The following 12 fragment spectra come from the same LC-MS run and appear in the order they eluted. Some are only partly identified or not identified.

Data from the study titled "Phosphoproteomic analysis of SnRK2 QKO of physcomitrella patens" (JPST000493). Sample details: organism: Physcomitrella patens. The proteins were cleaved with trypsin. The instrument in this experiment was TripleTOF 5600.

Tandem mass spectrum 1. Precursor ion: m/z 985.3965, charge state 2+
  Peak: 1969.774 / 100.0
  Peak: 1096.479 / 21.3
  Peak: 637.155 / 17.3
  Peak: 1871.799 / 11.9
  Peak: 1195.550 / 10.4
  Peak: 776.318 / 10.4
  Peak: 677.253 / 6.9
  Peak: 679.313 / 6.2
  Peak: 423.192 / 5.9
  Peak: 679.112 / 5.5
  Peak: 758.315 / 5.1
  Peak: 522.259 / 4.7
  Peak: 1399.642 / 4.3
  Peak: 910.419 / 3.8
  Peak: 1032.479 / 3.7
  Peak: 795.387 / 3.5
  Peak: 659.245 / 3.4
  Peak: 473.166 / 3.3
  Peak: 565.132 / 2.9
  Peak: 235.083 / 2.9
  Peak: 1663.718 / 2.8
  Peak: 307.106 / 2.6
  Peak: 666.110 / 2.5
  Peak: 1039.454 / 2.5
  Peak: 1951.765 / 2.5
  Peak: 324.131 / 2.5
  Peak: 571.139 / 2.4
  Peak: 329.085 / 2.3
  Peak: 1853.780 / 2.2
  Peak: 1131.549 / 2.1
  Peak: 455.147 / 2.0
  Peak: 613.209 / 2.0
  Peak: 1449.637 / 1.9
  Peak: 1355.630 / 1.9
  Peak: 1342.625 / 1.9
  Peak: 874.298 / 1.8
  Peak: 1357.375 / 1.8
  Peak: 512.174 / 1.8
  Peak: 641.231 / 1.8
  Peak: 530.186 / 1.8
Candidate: GSGS(ph)SDGFVGEDSSVVM(ox)EK 40% / GSGSS(ph)DGFVGEDSSVVM(ox)EK 35% / GS(ph)GSSDGFVGEDSSVVM(ox)EK 15%
Localization is not certain.
Assigned peaks under the best match: [(423.192, "y3"), (473.166, "b6-H3PO4"), (522.259, "y4"), (530.186, "b7-H3PO4"), (571.139, "b6"), (677.253, "b8-H3PO4"), (776.318, "b9-H3PO4"), (795.387, "y7"), (874.298, "b9"), (910.419, "y8"), (1032.479, "y10-CH4SO"), (1039.454, "y9"), (1096.479, "y10"), (1131.549, "y11-CH4SO"), (1195.550, "y11"), (1342.625, "y12"), (1399.642, "y13"), (1969.774, "p")]

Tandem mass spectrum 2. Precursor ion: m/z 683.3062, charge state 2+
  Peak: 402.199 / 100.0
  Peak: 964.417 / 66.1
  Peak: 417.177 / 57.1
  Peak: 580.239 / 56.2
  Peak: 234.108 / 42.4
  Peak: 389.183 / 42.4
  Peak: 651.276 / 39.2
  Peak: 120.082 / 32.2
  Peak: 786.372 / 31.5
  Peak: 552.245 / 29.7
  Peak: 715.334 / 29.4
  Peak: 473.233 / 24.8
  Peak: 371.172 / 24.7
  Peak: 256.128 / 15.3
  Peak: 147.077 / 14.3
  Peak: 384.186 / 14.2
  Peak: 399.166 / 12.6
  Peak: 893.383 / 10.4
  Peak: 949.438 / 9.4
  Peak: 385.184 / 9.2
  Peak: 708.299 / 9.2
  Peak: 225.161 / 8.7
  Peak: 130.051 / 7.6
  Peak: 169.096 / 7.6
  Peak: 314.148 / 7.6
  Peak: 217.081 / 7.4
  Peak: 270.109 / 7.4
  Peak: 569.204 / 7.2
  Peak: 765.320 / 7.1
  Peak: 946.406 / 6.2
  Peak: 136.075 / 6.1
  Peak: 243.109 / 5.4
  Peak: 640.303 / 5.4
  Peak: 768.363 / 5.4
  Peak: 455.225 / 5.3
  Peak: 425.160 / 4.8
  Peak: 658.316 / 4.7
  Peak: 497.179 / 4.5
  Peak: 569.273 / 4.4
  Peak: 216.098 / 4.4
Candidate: (pyro)-QGTFYAGGQAPASQ 99%
Intensity explained: 92%
Residues the ladder does not order: Q1-T3, P11-A12
Assigned peaks: [(120.082, "Imm-F"), (130.051, "y1-NH3"), (136.075, "Imm-Y"), (147.077, "y1"), (169.096, "int. AP"), (216.098, "y2-H2O"), (217.081, "y2-NH3"), (234.108, "y2"), (243.109, "int. GGQ"), (256.128, "int. PAS"), (270.109, "b3"), (314.148, "int. AGGQ"), (384.186, "y4-H2O"), (389.183, "a4"), (399.166, "b4-H2O"), (402.199, "y4"), (417.177, "b4"), (455.225, "y5-H2O"), (473.233, "y5"), (552.245, "a5"), (580.239, "b5"), (640.303, "y7-H2O"), (651.276, "b6"), (658.316, "y7"), (708.299, "b7"), (715.334, "y8"), (765.320, "b8"), (768.363, "y9-H2O"), (786.372, "y9"), (893.383, "b9"), (946.406, "b10-H2O"), (949.438, "y10"), (964.417, "b10")]

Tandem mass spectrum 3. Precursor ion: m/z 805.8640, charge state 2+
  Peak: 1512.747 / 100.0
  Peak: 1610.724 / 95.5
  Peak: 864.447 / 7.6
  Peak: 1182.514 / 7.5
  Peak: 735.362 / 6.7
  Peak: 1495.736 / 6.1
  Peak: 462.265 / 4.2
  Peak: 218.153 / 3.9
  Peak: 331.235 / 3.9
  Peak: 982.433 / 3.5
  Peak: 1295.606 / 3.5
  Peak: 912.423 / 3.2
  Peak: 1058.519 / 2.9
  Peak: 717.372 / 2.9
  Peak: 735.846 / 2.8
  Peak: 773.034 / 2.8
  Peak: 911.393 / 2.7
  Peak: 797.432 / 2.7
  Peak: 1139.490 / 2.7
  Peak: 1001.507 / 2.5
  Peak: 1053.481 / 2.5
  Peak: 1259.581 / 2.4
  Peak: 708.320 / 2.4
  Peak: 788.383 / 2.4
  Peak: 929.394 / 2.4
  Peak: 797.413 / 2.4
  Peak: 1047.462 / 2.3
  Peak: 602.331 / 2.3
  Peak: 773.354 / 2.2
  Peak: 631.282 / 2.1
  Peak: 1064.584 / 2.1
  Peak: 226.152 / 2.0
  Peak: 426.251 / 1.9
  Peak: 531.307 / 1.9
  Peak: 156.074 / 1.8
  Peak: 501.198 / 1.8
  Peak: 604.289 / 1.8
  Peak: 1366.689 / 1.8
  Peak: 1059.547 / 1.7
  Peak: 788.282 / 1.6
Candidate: AS(ph)LSNGHFDAAELAK 80% / ASLS(ph)NGHFDAAELAK 15%
Localization is not certain.
Assigned peaks under the best match: [(218.153, "y2"), (331.235, "y3"), (531.307, "y5"), (717.372, "y7"), (864.447, "y8"), (911.393, "b9-H3PO4"), (982.433, "b10-H3PO4"), (1001.507, "y9"), (1053.481, "b11-H3PO4"), (1058.519, "y10"), (1182.514, "b12-H3PO4"), (1259.581, "y12"), (1295.606, "b13-H3PO4"), (1610.724, "p")]

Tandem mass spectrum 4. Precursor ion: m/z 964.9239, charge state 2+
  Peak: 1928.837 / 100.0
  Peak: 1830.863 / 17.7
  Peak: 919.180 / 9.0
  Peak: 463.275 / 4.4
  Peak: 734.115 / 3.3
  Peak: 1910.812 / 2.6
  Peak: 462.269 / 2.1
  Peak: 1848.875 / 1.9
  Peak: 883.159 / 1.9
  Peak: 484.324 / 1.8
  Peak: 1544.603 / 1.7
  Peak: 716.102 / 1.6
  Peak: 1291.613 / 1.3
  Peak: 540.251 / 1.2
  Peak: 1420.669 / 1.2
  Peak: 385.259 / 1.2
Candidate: ARNS(ph)EGEEEFSEVPIR 90%
Intensity explained: 6%
Residues the ladder does not order: A1-S4, G6-E12, P14-R16
Assigned peaks: [(385.259, "y3"), (484.324, "y4"), (540.251, "b5-H3PO4"), (1291.613, "y11"), (1420.669, "y12"), (1544.603, "b13")]

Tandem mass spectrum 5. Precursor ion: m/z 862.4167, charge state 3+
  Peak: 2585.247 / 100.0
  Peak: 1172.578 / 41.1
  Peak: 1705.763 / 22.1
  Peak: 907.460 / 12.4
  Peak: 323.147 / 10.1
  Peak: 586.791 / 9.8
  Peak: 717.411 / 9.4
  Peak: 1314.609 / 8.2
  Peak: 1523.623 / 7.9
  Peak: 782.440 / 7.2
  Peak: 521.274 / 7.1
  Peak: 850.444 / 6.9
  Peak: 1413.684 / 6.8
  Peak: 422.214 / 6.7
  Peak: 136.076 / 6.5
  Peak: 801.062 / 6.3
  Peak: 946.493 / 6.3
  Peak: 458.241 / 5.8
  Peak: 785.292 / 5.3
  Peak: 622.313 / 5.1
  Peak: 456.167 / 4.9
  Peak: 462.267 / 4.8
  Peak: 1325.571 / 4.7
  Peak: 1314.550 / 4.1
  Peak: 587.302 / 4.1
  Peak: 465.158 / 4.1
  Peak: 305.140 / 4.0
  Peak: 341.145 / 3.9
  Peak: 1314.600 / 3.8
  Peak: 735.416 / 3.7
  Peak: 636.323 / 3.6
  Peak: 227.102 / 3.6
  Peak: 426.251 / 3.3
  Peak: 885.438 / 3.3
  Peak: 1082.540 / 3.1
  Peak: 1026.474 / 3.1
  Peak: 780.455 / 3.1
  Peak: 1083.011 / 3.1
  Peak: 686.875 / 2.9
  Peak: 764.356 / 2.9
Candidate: NAHVVTIDGYEDVPENDEEALKK 90%
Intensity explained: 68%
Residues the ladder does not order: N1-H3, T6-I7, Y10-D12, P14-E15, N16-D17, E18-K23
Assigned peaks: [(136.076, "Imm-Y"), (305.140, "b3-H2O"), (323.147, "b3"), (341.145, "int. PEN"), (422.214, "b4"), (465.158, "int. DGYE"), (521.274, "b5"), (586.791, "y10^2"), (636.323, "y11^2"), (717.411, "y6"), (735.416, "b7"), (850.444, "b8"), (907.460, "b9"), (946.493, "y8"), (1082.540, "y19^2"), (1172.578, "y10"), (1314.600, "b12"), (1413.684, "b13"), (2585.247, "p")]

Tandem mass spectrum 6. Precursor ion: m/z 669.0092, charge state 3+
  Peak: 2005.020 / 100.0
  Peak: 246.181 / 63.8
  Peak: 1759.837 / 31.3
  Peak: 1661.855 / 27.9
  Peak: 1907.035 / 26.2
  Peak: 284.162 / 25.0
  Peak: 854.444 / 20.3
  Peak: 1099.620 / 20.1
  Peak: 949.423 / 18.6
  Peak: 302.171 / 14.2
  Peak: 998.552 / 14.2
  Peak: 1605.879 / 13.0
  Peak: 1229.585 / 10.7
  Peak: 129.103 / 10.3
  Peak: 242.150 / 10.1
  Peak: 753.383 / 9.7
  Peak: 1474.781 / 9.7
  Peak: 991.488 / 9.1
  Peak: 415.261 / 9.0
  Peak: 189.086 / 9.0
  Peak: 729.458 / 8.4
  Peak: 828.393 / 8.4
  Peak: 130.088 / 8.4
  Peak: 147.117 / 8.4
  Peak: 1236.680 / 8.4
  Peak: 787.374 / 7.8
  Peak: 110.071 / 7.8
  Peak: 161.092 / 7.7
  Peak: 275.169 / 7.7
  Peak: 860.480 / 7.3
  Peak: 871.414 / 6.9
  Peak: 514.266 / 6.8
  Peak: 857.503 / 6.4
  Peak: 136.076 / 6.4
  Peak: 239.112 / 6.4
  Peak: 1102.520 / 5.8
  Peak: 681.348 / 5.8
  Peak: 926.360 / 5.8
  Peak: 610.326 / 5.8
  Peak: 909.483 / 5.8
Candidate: TSILQQHTGS(ph)LRELDVK 90%
Intensity explained: 68%
Residues the ladder does not order: T1-S2, Q5-T8, G9-D15, V16-K17
Assigned peaks: [(110.071, "Imm-H"), (129.103, "y1-H2O"), (130.088, "y1-NH3"), (161.092, "a2"), (189.086, "b2"), (239.112, "int. HT"), (242.150, "int. LQ"), (246.181, "y2"), (284.162, "b3-H2O"), (302.171, "b3"), (415.261, "b4"), (787.374, "y13-NH3^2"), (871.414, "b15-H2O^2"), (909.483, "b8"), (998.552, "y9-H3PO4"), (1099.620, "y10-H3PO4"), (1236.680, "y11-H3PO4"), (1605.879, "y14-H3PO4"), (1661.855, "b15-H3PO4"), (1759.837, "b15"), (2005.020, "p")]

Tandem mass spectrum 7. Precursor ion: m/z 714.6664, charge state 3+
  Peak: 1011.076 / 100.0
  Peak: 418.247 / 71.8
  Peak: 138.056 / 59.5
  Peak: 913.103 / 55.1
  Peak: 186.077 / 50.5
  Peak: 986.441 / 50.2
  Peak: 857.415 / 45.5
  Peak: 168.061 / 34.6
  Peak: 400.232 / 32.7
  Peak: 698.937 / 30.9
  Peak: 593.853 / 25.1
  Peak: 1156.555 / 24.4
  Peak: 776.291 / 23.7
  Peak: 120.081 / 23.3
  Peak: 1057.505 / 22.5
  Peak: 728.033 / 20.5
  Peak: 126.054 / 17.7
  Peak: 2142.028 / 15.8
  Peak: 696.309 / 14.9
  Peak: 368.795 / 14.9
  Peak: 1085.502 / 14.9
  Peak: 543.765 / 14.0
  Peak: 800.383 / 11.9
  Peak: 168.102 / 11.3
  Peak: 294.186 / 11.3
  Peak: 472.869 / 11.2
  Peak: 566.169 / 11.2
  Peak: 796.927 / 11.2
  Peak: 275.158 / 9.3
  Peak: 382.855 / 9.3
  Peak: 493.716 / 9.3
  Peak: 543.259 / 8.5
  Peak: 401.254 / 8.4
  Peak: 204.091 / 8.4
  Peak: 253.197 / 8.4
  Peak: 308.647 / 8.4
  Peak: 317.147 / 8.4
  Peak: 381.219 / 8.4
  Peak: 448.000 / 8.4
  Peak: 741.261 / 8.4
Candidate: GSGTANQC(cam)PIVAEGSGQFSFK 90%
Intensity explained: 26%
Residues the ladder does not order: G1-C8, P9-I10, S15-F18, F20-K21
Assigned peaks: [(120.081, "Imm-F"), (294.186, "y2"), (317.147, "int. SGTA"), (381.219, "y3"), (776.291, "b8"), (800.383, "y7"), (857.415, "y8"), (986.441, "b10"), (1057.505, "y10"), (1085.502, "b11"), (1156.555, "b12")]

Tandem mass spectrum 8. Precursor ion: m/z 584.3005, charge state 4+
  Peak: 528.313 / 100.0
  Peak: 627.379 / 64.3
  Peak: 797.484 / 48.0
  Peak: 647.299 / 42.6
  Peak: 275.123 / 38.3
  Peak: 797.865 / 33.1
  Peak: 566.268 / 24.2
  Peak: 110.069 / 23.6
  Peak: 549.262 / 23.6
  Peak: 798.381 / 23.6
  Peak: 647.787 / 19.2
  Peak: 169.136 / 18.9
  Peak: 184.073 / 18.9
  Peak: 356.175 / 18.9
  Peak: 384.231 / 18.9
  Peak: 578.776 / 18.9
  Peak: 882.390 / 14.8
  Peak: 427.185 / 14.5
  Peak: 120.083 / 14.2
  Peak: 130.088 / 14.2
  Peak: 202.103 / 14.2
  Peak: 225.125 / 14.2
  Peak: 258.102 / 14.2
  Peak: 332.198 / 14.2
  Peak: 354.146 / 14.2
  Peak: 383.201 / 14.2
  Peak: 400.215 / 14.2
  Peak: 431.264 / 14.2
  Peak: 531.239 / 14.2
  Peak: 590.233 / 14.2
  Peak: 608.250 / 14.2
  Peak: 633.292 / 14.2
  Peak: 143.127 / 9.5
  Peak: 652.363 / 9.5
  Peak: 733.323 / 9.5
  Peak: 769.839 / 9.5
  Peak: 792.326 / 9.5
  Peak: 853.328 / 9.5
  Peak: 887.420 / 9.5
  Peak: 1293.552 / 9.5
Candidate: HHYYGSHPSINPFGIVPVGQK 90%
Intensity explained: 50%
Residues the ladder does not order: Y3-N11, P12-F13, G19-K21
Assigned peaks: [(110.069, "Imm-H"), (120.083, "Imm-F"), (130.088, "y1-NH3"), (275.123, "b2"), (332.198, "y3"), (431.264, "y4"), (528.313, "y5"), (627.379, "y6"), (647.299, "b11^2"), (797.484, "y8"), (797.865, "b14^2"), (1293.552, "b11")]

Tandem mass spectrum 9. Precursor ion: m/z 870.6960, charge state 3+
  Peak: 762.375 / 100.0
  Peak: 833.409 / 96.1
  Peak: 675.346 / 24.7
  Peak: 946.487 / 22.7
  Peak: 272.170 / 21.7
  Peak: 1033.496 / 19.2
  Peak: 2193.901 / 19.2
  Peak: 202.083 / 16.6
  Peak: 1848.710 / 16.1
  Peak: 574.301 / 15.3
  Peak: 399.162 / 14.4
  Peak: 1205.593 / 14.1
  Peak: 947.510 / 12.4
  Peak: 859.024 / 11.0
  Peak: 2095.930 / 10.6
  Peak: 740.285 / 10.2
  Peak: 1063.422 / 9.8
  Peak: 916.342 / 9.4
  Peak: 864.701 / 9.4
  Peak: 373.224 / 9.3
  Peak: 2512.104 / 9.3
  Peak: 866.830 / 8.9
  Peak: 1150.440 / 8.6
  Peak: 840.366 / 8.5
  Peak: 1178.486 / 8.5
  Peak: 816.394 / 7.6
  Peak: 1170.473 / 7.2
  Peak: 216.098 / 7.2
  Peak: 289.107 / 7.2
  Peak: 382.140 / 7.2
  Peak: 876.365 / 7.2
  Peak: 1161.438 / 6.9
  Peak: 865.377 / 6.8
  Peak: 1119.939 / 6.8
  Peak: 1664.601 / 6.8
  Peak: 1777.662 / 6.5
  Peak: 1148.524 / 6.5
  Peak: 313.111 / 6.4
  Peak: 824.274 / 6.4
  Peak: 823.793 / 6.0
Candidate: SNS(ph)QPASHGASGDEGDSLASTNSTPR 40% / SNSQPAS(ph)HGASGDEGDSLASTNSTPR 35% / SNSQPASHGAS(ph)GDEGDSLASTNSTPR 25%
Localization is not certain.
Assigned peaks under the best match: [(202.083, "b2"), (216.098, "int. TN"), (272.170, "y2"), (373.224, "y3"), (399.162, "b4-H3PO4"), (574.301, "y5"), (675.346, "y6"), (740.285, "b16-H3PO4^2"), (762.375, "y7"), (816.394, "y8-NH3"), (823.793, "b17-H2O^2"), (824.274, "b17-NH3^2"), (833.409, "y8"), (864.701, "p-H2O^3"), (916.342, "b19-NH3^2"), (946.487, "y9"), (1161.438, "b12"), (1178.486, "b13-H3PO4"), (1205.593, "y12"), (1664.601, "b17"), (1777.662, "b18"), (1848.710, "b19"), (2095.930, "y22-H2O")]

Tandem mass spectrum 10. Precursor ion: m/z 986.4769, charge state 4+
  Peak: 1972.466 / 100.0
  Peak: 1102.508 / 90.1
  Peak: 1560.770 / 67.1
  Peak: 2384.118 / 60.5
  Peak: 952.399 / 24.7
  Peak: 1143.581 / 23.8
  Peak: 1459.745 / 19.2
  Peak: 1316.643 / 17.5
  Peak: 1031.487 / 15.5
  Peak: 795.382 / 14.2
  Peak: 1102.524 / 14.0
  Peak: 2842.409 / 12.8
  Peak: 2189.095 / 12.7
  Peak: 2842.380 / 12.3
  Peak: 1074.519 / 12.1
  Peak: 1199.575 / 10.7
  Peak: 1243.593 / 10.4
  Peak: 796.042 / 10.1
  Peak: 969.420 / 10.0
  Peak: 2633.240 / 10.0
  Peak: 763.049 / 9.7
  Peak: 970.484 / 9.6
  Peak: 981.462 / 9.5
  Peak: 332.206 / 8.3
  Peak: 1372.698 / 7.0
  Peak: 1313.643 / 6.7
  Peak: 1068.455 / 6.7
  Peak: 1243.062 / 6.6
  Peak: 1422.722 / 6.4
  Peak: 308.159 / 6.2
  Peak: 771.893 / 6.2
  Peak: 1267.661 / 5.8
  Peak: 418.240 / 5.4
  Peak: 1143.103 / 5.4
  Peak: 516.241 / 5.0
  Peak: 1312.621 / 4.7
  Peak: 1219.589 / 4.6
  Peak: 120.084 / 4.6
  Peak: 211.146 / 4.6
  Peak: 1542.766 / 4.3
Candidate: FPGRDEESLAPIFTPPQSVTRPSPPGNGGIAGSFHS(ph)R 35% / FPGRDEESLAPIFTPPQSVTRPSPPGNGGIAGS(ph)FHSR 25%
Localization is not certain.
Assigned peaks under the best match: [(120.084, "Imm-F"), (308.159, "y5-H3PO4^2"), (516.241, "b9^2"), (771.893, "b14-H2O^2"), (970.484, "y10-H3PO4"), (1031.487, "b9"), (1068.455, "y10"), (1102.524, "b10"), (1143.103, "y23-H3PO4^2"), (1199.575, "b11"), (1372.698, "b26-NH3^2"), (1422.722, "y15-H3PO4"), (1459.745, "b13"), (1542.766, "b14-H2O"), (1560.770, "b14")]

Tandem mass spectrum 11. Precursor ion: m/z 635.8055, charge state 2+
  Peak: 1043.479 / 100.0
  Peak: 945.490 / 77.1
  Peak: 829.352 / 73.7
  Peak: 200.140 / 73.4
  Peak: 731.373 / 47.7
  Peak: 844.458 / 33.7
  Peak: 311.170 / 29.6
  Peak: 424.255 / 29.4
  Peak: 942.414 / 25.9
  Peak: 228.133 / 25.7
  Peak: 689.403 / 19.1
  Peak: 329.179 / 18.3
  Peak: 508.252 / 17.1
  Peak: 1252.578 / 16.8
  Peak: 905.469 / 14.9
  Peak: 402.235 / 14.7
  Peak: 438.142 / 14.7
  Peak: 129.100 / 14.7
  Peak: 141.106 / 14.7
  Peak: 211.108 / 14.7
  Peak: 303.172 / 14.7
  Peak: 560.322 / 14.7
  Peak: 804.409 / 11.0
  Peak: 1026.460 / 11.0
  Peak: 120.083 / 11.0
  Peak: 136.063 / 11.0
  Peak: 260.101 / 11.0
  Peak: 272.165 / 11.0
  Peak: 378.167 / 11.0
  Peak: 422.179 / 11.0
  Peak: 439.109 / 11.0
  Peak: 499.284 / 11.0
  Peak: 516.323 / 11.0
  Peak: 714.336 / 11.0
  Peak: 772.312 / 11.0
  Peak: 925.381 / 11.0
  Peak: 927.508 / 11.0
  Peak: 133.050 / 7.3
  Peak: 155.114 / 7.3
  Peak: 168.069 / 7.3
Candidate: NITLGNGTVSS(ph)K 70% / NITLGNGTVS(ph)SK 25%
Localization is not certain.
Assigned peaks under the best match: [(129.100, "y1-H2O"), (200.140, "a2"), (211.108, "b2-NH3"), (228.133, "b2"), (303.172, "y3-H3PO4"), (311.170, "b3-H2O"), (329.179, "b3"), (402.235, "y4-H3PO4"), (424.255, "b4-H2O"), (499.284, "b5"), (731.373, "y8-H3PO4"), (772.312, "y7"), (829.352, "y8"), (844.458, "y9-H3PO4"), (925.381, "y9-NH3"), (942.414, "y9"), (945.490, "y10-H3PO4"), (1026.460, "y10-NH3"), (1043.479, "y10")]

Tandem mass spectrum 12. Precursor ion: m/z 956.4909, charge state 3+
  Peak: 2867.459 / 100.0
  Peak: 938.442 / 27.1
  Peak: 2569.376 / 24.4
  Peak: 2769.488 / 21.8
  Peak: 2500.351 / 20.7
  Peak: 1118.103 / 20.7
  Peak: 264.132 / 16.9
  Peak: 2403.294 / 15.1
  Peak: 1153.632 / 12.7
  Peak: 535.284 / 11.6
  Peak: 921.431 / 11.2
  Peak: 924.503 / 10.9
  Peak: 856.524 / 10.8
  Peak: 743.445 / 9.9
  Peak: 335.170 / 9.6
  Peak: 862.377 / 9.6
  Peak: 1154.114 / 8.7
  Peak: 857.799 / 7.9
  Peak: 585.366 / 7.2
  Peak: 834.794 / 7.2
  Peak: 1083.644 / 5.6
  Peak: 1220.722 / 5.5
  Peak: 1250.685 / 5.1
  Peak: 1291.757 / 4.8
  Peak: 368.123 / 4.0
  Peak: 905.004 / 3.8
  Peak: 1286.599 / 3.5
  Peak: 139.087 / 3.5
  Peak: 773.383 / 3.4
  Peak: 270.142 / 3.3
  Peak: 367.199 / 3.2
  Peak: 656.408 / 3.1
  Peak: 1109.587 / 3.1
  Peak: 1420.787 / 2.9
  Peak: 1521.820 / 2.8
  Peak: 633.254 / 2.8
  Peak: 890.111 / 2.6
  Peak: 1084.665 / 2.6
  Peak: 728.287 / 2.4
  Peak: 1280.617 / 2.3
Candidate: S(ph)LSPPAPDTLSSITEAHQVISAPSLIR 50% / SLS(ph)PPAPDTLSSITEAHQVISAPSLIR 45%
Localization is not certain.
Assigned peaks under the best match: [(270.142, "b3-H3PO4"), (367.199, "b4-H3PO4"), (368.123, "b3"), (535.284, "b6-H3PO4"), (585.366, "y5"), (633.254, "b6"), (656.408, "y6"), (743.445, "y7"), (856.524, "y8"), (905.004, "y17^2"), (1083.644, "y10"), (1109.587, "y21-NH3^2"), (1118.103, "y21^2"), (1153.632, "y22^2"), (1220.722, "y11"), (1250.685, "y24^2"), (1291.757, "y12"), (1420.787, "y13"), (1521.820, "y14"), (2403.294, "y23"), (2500.351, "y24"), (2569.376, "y25-H2O"), (2867.459, "p")]